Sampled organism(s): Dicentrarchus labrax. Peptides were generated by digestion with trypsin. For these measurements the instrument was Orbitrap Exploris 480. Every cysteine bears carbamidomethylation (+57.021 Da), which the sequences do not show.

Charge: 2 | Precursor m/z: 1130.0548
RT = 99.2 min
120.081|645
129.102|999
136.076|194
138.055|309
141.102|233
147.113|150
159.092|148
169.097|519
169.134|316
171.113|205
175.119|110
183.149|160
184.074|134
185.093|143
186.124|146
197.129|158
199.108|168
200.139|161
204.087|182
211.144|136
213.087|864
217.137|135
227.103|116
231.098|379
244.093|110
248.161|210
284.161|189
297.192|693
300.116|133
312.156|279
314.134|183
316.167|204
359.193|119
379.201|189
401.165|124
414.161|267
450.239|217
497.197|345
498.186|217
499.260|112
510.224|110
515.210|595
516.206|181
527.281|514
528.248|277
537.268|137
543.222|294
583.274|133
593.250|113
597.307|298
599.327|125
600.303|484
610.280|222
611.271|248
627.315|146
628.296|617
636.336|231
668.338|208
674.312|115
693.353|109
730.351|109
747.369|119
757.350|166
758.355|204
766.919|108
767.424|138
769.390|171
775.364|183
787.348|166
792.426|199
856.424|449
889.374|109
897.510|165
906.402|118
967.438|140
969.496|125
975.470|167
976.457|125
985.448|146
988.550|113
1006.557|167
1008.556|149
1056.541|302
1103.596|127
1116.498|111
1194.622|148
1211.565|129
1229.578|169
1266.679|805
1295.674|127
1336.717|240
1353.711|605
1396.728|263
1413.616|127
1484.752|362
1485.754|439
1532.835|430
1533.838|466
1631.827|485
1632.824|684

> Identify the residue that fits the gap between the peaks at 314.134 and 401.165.
The residue mass of serine (S) is 87.032, which matches the gap of 87.031.

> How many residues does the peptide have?
It contains 21 residues.

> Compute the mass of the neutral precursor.
2258.095 Da, where the mass equals 2 times (m/z − 1.00728).

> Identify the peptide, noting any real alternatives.
  TPDSNIFMSPISISTAFAMTK, probability 99%

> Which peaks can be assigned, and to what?
y1+ = 147.113; y2+ = 248.161; y3+ = 379.201; y4+ = 450.239; y5+ = 597.307; y7+ = 769.390; y8+ = 856.424; y10+ = 1056.541; y12+ = 1266.679; y13+ = 1353.711; y14+ = 1484.752; y15+ = 1631.827; b2+ = 199.108; b3+ = 314.134; b4+ = 401.165; b5+ = 515.210; b6+ = 628.296; b7+ = 775.364; b8+ = 906.402; y1-H2O+ = 129.102; b5-H2O+ = 497.197; b5-NH3+ = 498.186; b6-H2O+ = 610.280; b6-NH3+ = 611.271; b7-H2O+ = 757.350; b8-NH3+ = 889.374; a2+ = 171.113; a6+ = 600.303; a7+ = 747.369; internal PDSN = 414.161; internal PDSNIF = 674.312; imm. F = 120.081; y14+ iso1 = 1485.754; y15+ iso1 = 1632.824

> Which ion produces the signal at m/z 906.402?
m/z 906.402 corresponds to b8+, i.e. the first 8 residues (TPDSNIFM), charge 1+.

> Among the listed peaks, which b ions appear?
b2, b3, b4, b5, b6, b7 and b8.